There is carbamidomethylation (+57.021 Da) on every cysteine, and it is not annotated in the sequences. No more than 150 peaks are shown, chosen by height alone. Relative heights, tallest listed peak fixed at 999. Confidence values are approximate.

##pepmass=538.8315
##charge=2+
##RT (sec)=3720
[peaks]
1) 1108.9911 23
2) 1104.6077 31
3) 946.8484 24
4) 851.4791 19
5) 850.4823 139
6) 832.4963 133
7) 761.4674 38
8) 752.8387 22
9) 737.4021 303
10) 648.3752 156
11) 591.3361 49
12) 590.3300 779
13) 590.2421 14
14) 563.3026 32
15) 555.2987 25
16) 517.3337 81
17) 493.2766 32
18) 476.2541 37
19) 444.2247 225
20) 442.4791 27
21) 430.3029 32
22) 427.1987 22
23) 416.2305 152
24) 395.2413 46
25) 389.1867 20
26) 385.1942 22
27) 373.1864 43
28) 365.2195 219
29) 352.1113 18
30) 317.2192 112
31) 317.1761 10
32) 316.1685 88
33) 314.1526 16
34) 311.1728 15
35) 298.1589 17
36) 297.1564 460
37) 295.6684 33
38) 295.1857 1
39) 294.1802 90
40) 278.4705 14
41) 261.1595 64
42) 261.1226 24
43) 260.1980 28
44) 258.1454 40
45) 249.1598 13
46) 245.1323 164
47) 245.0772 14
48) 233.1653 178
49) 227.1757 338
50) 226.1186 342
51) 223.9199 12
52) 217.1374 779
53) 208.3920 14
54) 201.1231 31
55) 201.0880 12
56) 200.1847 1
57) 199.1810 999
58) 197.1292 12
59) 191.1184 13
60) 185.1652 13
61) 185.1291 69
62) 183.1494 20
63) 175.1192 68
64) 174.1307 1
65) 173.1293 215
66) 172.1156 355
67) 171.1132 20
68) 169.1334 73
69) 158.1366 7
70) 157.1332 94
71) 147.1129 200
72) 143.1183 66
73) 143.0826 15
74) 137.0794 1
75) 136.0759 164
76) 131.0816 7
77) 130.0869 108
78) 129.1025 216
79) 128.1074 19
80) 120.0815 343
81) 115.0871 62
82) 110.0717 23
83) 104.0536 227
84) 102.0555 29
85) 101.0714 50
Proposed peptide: LIIFPQAFK
Confidence in the match: 99%
Mods: none; Formula: C55H85N11O11; Error: +5.1 ppm; Intensity explained: 51%; Source protein: Putative glutamine transport system permease protein GlnP (FUT82_03685, A0A0B7GWK8); Residues: 147-155
Matched peaks:
101.0714	Q immonium
120.0815	F immonium
129.1025	y1-H2O
130.0869	y1-NH3
147.1129	y1
199.1810	a2
200.1847	a2 isotope
227.1757	b2
294.1802	y2
295.1857	y2 isotope
295.6684	y5^2+
297.1564	internal-PQA
298.1589	internal-PQA isotope
365.2195	y3
373.1864	internal-FPQ
444.2247	internal-FPQA
476.2541	y4-NH3
493.2766	y4
590.3300	y5
591.3361	y5 isotope
737.4021	y6
850.4823	y7
851.4791	y7 isotope
Looks chimeric with: MIAIMSLGIK, charge 2, m/z 538.82; its peaks: b2 245.1323, y2 260.1980, b3 316.1685, y3 317.2192, y4 430.3029, y5 517.3337, y6 648.3752, y8 832.4963

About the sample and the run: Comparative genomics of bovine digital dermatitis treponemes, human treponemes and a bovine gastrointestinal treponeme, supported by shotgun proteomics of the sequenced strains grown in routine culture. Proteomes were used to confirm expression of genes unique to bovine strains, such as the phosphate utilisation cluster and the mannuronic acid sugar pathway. Digestion protease: trypsin. The peptides were measured on Q Exactive.